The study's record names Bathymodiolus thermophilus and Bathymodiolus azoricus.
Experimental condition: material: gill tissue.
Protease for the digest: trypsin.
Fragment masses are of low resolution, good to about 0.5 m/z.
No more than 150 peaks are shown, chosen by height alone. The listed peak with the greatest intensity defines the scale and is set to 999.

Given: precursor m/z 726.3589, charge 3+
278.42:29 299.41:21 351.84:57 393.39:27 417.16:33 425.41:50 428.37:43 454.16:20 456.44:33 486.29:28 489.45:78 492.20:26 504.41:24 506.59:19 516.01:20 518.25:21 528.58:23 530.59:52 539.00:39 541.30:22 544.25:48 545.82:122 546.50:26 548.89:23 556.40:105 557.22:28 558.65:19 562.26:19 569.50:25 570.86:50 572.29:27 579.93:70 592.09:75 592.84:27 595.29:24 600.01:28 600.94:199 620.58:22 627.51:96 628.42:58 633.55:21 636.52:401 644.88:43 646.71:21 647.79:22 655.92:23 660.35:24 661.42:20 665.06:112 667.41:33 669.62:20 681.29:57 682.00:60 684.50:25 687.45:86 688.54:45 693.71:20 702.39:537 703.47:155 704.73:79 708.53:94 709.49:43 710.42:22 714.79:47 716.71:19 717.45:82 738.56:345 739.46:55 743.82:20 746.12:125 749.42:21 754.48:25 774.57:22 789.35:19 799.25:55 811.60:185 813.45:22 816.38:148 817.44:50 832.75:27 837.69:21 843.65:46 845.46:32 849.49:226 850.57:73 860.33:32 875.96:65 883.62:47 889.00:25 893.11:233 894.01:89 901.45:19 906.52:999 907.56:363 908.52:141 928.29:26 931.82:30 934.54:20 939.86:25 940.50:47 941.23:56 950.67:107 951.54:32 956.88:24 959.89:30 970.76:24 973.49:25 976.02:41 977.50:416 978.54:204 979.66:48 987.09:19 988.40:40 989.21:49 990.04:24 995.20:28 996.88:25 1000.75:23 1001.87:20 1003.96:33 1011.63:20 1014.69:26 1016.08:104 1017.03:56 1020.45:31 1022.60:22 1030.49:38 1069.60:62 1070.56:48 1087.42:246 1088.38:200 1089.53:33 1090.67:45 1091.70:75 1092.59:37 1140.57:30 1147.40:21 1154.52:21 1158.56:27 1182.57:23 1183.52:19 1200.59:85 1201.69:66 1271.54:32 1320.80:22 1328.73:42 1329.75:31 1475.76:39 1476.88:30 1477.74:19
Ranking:
1) GIQEQMEN[+0.9840]GVLAGFPLVDMK, probability 95%
Calculated mass: 2176.0544 Da | Mass error: +0.2 ppm | Bonds covered: 13 of 19
Labelled peaks: 492.20 y4, 545.82 y10^2, 556.40 b5, 557.22 b5 13C, 600.94 b11^2, 627.51 b12-18^2, 636.52 b12^2, 665.06 b13^2, 687.45 b6, 688.54 b6 13C, 702.39 y6, 703.47 y6 13C, 738.56 b14^2, 746.12 y14^2, 811.60 y15^2, 816.38 b7, 817.44 b7 13C, 849.49 y7, 850.57 y7 13C, 893.11 b17^2, 906.52 y8, 907.56 y8 13C, 950.67 b18^2, 977.50 y9, 978.54 y9 13C, 988.40 b9, 1016.08 b19^2, 1087.42 b10, 1088.38 b10 13C, 1090.67 y10, 1200.59 b11, 1201.69 b11 13C, 1271.54 b12, 1328.73 b13, 1329.75 b13 13C, 1475.76 b14, 1476.88 b14 13C